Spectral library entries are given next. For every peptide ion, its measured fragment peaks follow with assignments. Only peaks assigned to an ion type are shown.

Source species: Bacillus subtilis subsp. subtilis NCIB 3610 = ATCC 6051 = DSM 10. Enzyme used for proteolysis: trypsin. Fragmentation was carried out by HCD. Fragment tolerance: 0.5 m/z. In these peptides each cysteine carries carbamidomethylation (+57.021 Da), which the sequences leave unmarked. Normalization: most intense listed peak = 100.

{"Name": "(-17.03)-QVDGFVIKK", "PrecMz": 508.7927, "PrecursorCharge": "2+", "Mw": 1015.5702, "moz": [211.15, 257.23, 275.23, 317.89, 326.15, 346.41, 355.17, 370.25, 383.14, 384.14, 388.28, 389.30, 403.91, 453.44, 469.30, 487.30, 488.31, 499.99, 512.11, 530.20, 531.23, 629.18, 630.18, 634.34, 635.39, 691.35, 692.35, 788.38, 806.38, 807.43], "rel": [50, 22, 100, 9, 38, 75, 5, 5, 78, 12, 71, 12, 65, 5, 4, 81, 21, 21, 4, 77, 12, 28, 6, 25, 5, 49, 14, 5, 47, 14], "ion": ["b2+", "y2-H2O+", "y2+", "y5++", "b3+", "y6++", "a4+", "y3-H2O+", "b4+", "b4+ isotope", "y3+", "y3+ isotope", "y7++", "y8++", "y4-H2O+", "y4+", "y4+ isotope", "prec-H2O++", "b5-H2O+", "b5+", "b5+ isotope", "b6+", "b6+ isotope", "y5+", "y5+ isotope", "y6+", "y6+ isotope", "y7-H2O+", "y7+", "y7+ isotope"]}
Reliability: 99%

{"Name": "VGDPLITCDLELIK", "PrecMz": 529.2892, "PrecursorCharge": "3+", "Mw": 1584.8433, "moz": [242.16, 260.14, 355.19, 369.14, 373.12, 445.61, 482.17, 483.21, 496.36, 595.22, 596.21, 615.30, 616.29, 730.31, 731.32, 890.37, 891.29, 991.40, 992.31], "rel": [56, 17, 29, 19, 24, 17, 100, 28, 57, 45, 15, 30, 13, 54, 16, 54, 20, 55, 25], "ion": ["y2-H2O+", "y2+", "y3-H2O+", "b4+", "y3+", "y7++", "b5+", "b5+ isotope", "y8++", "b6+", "b6+ isotope", "y5+", "y5+ isotope", "y6+", "y6+ isotope", "y7+", "y7+ isotope", "y8+", "y8+ isotope"]}
Reliability: 99%